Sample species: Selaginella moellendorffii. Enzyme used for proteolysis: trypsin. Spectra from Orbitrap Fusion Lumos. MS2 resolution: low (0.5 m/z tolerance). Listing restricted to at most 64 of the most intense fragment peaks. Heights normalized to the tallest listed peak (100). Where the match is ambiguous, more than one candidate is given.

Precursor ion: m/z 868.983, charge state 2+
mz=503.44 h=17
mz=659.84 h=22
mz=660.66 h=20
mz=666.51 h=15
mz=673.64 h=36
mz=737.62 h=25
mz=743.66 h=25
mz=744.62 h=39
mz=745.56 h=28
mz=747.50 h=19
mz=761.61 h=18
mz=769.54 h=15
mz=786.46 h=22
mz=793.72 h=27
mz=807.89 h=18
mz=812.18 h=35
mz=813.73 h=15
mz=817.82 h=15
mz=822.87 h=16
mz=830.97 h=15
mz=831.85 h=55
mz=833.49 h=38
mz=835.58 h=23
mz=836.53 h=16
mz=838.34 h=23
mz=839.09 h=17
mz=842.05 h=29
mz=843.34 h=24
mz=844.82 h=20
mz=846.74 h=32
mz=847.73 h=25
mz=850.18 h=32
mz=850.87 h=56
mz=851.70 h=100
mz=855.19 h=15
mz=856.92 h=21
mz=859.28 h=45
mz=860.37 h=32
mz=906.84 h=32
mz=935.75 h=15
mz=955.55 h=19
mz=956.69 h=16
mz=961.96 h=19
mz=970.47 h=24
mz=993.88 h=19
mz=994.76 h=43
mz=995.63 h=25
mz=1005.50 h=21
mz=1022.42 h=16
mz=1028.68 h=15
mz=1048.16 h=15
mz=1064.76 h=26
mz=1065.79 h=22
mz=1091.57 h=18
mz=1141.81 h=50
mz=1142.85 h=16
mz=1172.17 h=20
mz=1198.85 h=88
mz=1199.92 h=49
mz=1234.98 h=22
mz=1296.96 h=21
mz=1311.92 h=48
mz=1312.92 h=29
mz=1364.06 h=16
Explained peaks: 503.44 -> y4 | 673.64 -> y6 +GI | 744.62 -> y7 +A | 831.85 -> y8 +S | 994.76 -> y9 +Y | 1141.81 -> y10 +F | 1198.85 -> y11 +G | 1311.92 -> y12 +L | 743.66 -> b8 | 906.84 -> b9 +Y | 993.88 -> b10 +S | 1064.76 -> b11 +A | 1234.98 -> b13 +GI | 1364.06 -> b14 +E | 995.63 -> y9 iso1 | 1065.79 -> b11 iso1 | 1142.85 -> y10 iso1 | 1199.92 -> y11 iso1 | 1312.92 -> y12 iso1
Putative peptide: IAAAVLGFYSAGIENLK
Posterior probability: 0.99
Molecular formula: C81H129N19O23
Calculated mass: 1735.9509 Da
Observed mass: 1735.951 Da